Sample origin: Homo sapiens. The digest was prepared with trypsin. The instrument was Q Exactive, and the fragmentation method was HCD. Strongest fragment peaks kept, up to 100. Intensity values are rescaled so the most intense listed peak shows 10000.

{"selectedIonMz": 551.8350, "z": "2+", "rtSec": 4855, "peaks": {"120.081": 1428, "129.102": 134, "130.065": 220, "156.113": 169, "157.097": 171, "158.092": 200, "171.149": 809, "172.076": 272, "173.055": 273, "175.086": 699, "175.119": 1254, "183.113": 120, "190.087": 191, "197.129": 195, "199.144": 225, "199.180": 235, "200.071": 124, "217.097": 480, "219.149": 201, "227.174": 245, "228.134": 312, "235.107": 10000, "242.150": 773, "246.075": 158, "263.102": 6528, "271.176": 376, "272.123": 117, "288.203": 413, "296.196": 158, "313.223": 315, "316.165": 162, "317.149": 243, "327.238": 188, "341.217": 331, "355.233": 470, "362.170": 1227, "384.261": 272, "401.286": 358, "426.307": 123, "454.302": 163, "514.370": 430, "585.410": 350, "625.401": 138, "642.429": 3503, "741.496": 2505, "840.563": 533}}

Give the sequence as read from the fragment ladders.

The 2+ precursor ion, m/z 551.8350, has neutral mass 1101.655 Da.

From the C-terminus, the y series, with water plus one proton (19.018) as its origin:
y1 175.119: +156.101 = R
y2 288.203: +113.084 = L/I
y3 401.286: +113.083 = L/I
y4 514.370: +113.084 = L/I
y5 585.410: +71.040 = A
y6 642.429: +57.019 = G
y7 741.496: +99.067 = V
y8 840.563: +99.067 = V
From: last y ion; to: whole peptide (MH+); difference: 262.10 = possibly D + F, or M + M (order not shown)

b series, reading in from the N-terminus, initial value a proton (1.007):
b2 263.102: +262.095 = possibly D + F, or M + M (order not shown)
b3 362.170: +99.068 = V

Together the steps give [262.095 Da]VVGALLLR, with each open stretch written as its mass. Read L as L or I.

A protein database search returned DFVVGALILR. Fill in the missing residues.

262.095 Da is DF, whose residues add up to 262.095.
Peptide mass: 1101.655 Da (calculated).

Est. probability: 0.99
Annotated peaks:
y1	175.119
y2	288.203
y3	401.286
y4	514.370
y5	585.410
y6	642.429
y7	741.496
y8	840.563
b2	263.102
b3	362.170
y1-NH3	158.092
y2-NH3	271.176
y3-NH3	384.261
y6-NH3	625.401
a2	235.107
VG-CO internal	129.102
VG internal	157.097
VV-CO internal	171.149
VV internal	199.144
LI-CO internal	199.180
LI internal	227.174
VGA internal	228.134
GAL internal	242.150
VGAL internal	341.217
GALI internal	355.233
F immonium	120.081